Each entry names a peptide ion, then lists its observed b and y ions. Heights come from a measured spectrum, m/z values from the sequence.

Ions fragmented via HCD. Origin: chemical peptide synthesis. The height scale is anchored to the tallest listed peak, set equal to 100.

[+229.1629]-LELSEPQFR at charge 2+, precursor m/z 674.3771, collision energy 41
moz 547.299 h 100 annotation y4
moz 801.456 h 61 annotation b5
moz 472.297 h 51 annotation b2
moz 672.413 h 41 annotation b4
moz 175.119 h 37 annotation y1
moz 585.381 h 30 annotation b3
moz 343.254 h 27 annotation b1
moz 876.457 h 25 annotation y7
moz 1005.500 h 20 annotation y8
moz 763.373 h 14 annotation y6
moz 322.187 h 10 annotation y2
moz 1026.567 h 10 annotation b7
moz 898.508 h 5 annotation b6
moz 676.341 h 4 annotation y5

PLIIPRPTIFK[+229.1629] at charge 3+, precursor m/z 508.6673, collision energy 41
moz 657.429 h 100 annotation y9 2+
moz 211.144 h 91 annotation b2
moz 834.529 h 73 annotation y5
moz 544.345 h 68 annotation y7 2+
moz 713.971 h 59 annotation y10 2+
moz 600.887 h 48 annotation y8 2+
moz 523.344 h 41 annotation y2
moz 376.276 h 29 annotation y1
moz 636.428 h 15 annotation y3
moz 324.228 h 14 annotation b3
moz 737.476 h 10 annotation y4
moz 417.768 h 9 annotation y5 2+
moz 1087.682 h 7 annotation y7
moz 495.819 h 5 annotation y6 2+
moz 437.312 h 1 annotation b4
moz 990.630 h 1 annotation y6
moz 1200.767 h 1 annotation y8

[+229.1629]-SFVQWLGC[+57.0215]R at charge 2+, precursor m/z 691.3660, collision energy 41
moz 691.398 h 100 annotation b4
moz 563.339 h 46 annotation b3
moz 464.271 h 44 annotation b2
moz 175.119 h 32 annotation y1
moz 317.202 h 30 annotation b1
moz 877.477 h 15 annotation b5
moz 392.171 h 13 annotation y3
moz 505.255 h 11 annotation y4
moz 819.393 h 11 annotation y6
moz 918.461 h 10 annotation y7
moz 1065.530 h 9 annotation y8
moz 335.150 h 5 annotation y2
moz 990.561 h 4 annotation b6
moz 1047.583 h 2 annotation b7
moz 533.269 h 1 annotation y8 2+

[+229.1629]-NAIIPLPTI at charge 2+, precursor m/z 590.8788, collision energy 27
moz 851.555 h 100 annotation b6
moz 330.202 h 86 annotation y3
moz 641.418 h 64 annotation b4
moz 528.334 h 14 annotation b3
moz 540.339 h 11 annotation y5
moz 233.150 h 7 annotation y2
moz 738.471 h 5 annotation b5
moz 415.250 h 2 annotation b2

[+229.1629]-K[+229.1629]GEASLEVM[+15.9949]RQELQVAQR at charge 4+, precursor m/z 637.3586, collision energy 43
moz 587.348 h 100 annotation b7 2+
moz 175.119 h 79 annotation y1
moz 466.284 h 60 annotation b5 2+
moz 522.826 h 43 annotation b6 2+
moz 387.250 h 34 annotation b3 2+
moz 636.882 h 22 annotation b8 2+
moz 714.426 h 22 annotation y6
moz 374.215 h 20 annotation y3
moz 473.283 h 19 annotation y4
moz 601.342 h 19 annotation y5
moz 422.768 h 16 annotation b4 2+
moz 843.468 h 12 annotation y7
moz 971.527 h 12 annotation y8
moz 303.178 h 9 annotation y2
moz 294.218 h 8 annotation b1 2+
moz 564.318 h 7 annotation y9 2+
moz 1087.106 h 6 annotation b15 2+
moz 322.728 h 5 annotation b2 2+
moz 931.561 h 4 annotation b5
moz 611.670 h 3 annotation b12 3+
moz 1044.645 h 3 annotation b6
moz 1173.688 h 3 annotation b7
moz 649.364 h 2 annotation b13 3+
moz 710.400 h 2 annotation b9 2+
moz 973.543 h 2 annotation b13 2+
moz 692.050 h 1 annotation b14 3+
moz 773.492 h 1 annotation b3
moz 791.438 h 1 annotation b17 3+

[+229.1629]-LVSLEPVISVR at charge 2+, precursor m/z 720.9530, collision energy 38
moz 343.254 h 100 annotation b1
moz 175.119 h 63 annotation y1
moz 771.481 h 60 annotation b5
moz 670.425 h 57 annotation y6
moz 442.323 h 43 annotation b2
moz 999.583 h 27 annotation y9
moz 1098.652 h 27 annotation y10
moz 529.355 h 23 annotation b3
moz 642.439 h 17 annotation b4
moz 967.603 h 13 annotation b7
moz 361.219 h 10 annotation y3
moz 274.187 h 7 annotation y2
moz 799.467 h 7 annotation y7
moz 912.551 h 7 annotation y8
moz 474.303 h 3 annotation y4
moz 868.534 h 3 annotation b6
moz 1080.687 h 3 annotation b8

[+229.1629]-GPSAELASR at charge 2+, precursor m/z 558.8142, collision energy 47
moz 671.356 h 100 annotation b5
moz 175.119 h 86 annotation y1
moz 542.314 h 50 annotation b4
moz 446.272 h 35 annotation y4
moz 287.192 h 29 annotation b1
moz 471.276 h 21 annotation b3
moz 784.440 h 19 annotation b6
moz 262.151 h 13 annotation y2
moz 333.188 h 11 annotation y3
moz 830.437 h 9 annotation y8
moz 646.352 h 7 annotation y6
moz 575.315 h 5 annotation y5
moz 733.384 h 5 annotation y7
moz 855.477 h 5 annotation b7
moz 384.244 h 2 annotation b2

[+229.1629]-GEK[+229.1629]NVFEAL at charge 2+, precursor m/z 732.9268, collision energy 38
moz 631.861 h 100 annotation b7 2+
moz 493.805 h 58 annotation b5 2+
moz 567.340 h 55 annotation b6 2+
moz 444.271 h 37 annotation b4 2+
moz 667.379 h 27 annotation b8 2+
moz 416.234 h 8 annotation b2
moz 132.102 h 6 annotation y1
moz 203.139 h 5 annotation y2
moz 887.535 h 5 annotation b4
moz 287.192 h 4 annotation b1
moz 986.604 h 4 annotation b5
moz 1049.619 h 2 annotation y7
moz 1133.672 h 2 annotation b6
moz 773.492 h 1 annotation b3

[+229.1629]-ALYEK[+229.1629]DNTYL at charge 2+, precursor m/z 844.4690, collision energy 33
moz 589.845 h 100 annotation b6 2+
moz 697.390 h 52 annotation b8 2+
moz 778.922 h 47 annotation b9 2+
moz 301.207 h 40 annotation b1
moz 646.866 h 36 annotation b7 2+
moz 414.291 h 29 annotation b2
moz 706.397 h 15 annotation b4
moz 577.355 h 13 annotation b3
moz 532.331 h 12 annotation b5 2+
moz 1274.647 h 12 annotation y8
moz 982.541 h 10 annotation y6
moz 1387.731 h 9 annotation y9
moz 1111.583 h 7 annotation y7
moz 295.165 h 3 annotation y2
moz 1178.682 h 2 annotation b6

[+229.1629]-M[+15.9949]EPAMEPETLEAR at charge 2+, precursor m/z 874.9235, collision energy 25
moz 1243.599 h 100 annotation y11
moz 815.426 h 74 annotation y7
moz 506.248 h 67 annotation b2
moz 246.156 h 54 annotation y2
moz 934.421 h 53 annotation b6
moz 589.330 h 26 annotation y5
moz 377.206 h 25 annotation b1
moz 1503.691 h 25 annotation b11
moz 1372.641 h 24 annotation y12
moz 175.119 h 23 annotation y1
moz 944.468 h 13 annotation y8
moz 1160.516 h 13 annotation b8
moz 805.379 h 11 annotation b5
moz 1075.509 h 8 annotation y9
moz 674.338 h 7 annotation b4
moz 1574.728 h 7 annotation b12
moz 1374.648 h 6 annotation b10
moz 1146.546 h 5 annotation y10
moz 375.199 h 4 annotation y3
moz 488.283 h 3 annotation y4
moz 1261.564 h 3 annotation b9

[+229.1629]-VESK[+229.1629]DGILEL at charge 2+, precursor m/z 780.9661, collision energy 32
moz 509.303 h 100 annotation b5 2+
moz 715.419 h 94 annotation b9 2+
moz 650.897 h 64 annotation b8 2+
moz 594.355 h 57 annotation b7 2+
moz 537.813 h 14 annotation b6 2+
moz 329.239 h 13 annotation b1
moz 458.281 h 11 annotation b2
moz 1232.694 h 7 annotation y9
moz 508.813 h 6 annotation y7 2+
moz 1103.651 h 5 annotation y8
moz 545.313 h 2 annotation b3
moz 1017.598 h 2 annotation b5
moz 1187.704 h 2 annotation b7
moz 261.145 h 1 annotation y2
moz 374.229 h 1 annotation y3
moz 1300.788 h 1 annotation b8

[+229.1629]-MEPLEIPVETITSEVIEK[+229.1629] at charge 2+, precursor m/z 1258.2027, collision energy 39
moz 829.433 h 100 annotation b5
moz 490.253 h 76 annotation b2
moz 942.517 h 43 annotation b6
moz 376.276 h 31 annotation y1
moz 361.211 h 28 annotation b1
moz 505.318 h 23 annotation y2
moz 618.402 h 21 annotation y3
moz 700.390 h 19 annotation b4
moz 1573.889 h 19 annotation y12
moz 717.471 h 12 annotation y4
moz 1034.593 h 11 annotation y7
moz 587.306 h 10 annotation b3
moz 933.545 h 9 annotation y6
moz 846.513 h 6 annotation y5
moz 1248.725 h 6 annotation y9
moz 1147.677 h 4 annotation y8
moz 1377.767 h 4 annotation y10
moz 1138.638 h 3 annotation b8
moz 1267.681 h 3 annotation b9
moz 1039.570 h 2 annotation b7
moz 1368.728 h 2 annotation b10
moz 1686.973 h 2 annotation y13
moz 1476.836 h 1 annotation y11

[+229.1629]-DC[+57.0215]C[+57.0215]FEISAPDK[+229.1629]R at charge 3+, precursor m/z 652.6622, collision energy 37
moz 266.692 h 100 annotation y2 2+
moz 941.369 h 60 annotation b5
moz 665.258 h 33 annotation b3
moz 532.377 h 28 annotation y2
moz 508.309 h 25 annotation y7 2+
moz 812.327 h 25 annotation b4
moz 175.119 h 23 annotation y1
moz 902.526 h 23 annotation y6
moz 345.197 h 16 annotation b1
moz 744.457 h 15 annotation y4
moz 806.395 h 14 annotation y11 2+
moz 1054.453 h 12 annotation b6
moz 1424.602 h 12 annotation b10
moz 505.228 h 10 annotation b2
moz 1141.486 h 10 annotation b7
moz 372.732 h 7 annotation y4 2+
moz 1015.610 h 7 annotation y7
moz 408.250 h 6 annotation y5 2+
moz 815.494 h 6 annotation y5
moz 1144.652 h 6 annotation y8
moz 1212.523 h 6 annotation b8
moz 451.766 h 5 annotation y6 2+
moz 646.364 h 5 annotation y9 2+
moz 726.379 h 4 annotation y10 2+
moz 1291.721 h 3 annotation y9
moz 572.830 h 2 annotation y8 2+
moz 1451.751 h 2 annotation y10
moz 324.206 h 1 annotation y3 2+
moz 647.404 h 1 annotation y3

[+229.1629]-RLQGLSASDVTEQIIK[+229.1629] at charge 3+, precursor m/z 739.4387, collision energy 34
moz 579.327 h 100 annotation b9 2+
moz 489.360 h 71 annotation y2
moz 376.276 h 44 annotation y1
moz 807.936 h 37 annotation b13 2+
moz 602.444 h 31 annotation y3
moz 743.907 h 26 annotation b12 2+
moz 628.862 h 24 annotation b10 2+
moz 679.385 h 20 annotation b11 2+
moz 730.502 h 19 annotation y4
moz 859.545 h 10 annotation y5
moz 864.478 h 8 annotation b14 2+
moz 960.593 h 8 annotation y6
moz 1157.648 h 7 annotation b9
moz 521.814 h 5 annotation b8 2+
moz 478.298 h 4 annotation b7 2+
moz 442.779 h 3 annotation b6 2+
moz 386.271 h 2 annotation b1
moz 399.263 h 2 annotation b5 2+
moz 530.334 h 2 annotation y7 2+
moz 1059.661 h 2 annotation y7
moz 1256.716 h 2 annotation b10
moz 245.184 h 1 annotation y2 2+
moz 365.755 h 1 annotation y4 2+
moz 627.414 h 1 annotation b3
moz 797.519 h 1 annotation b5
moz 921.020 h 1 annotation b15 2+
moz 955.589 h 1 annotation b7
moz 1042.621 h 1 annotation b8
moz 1486.806 h 1 annotation b12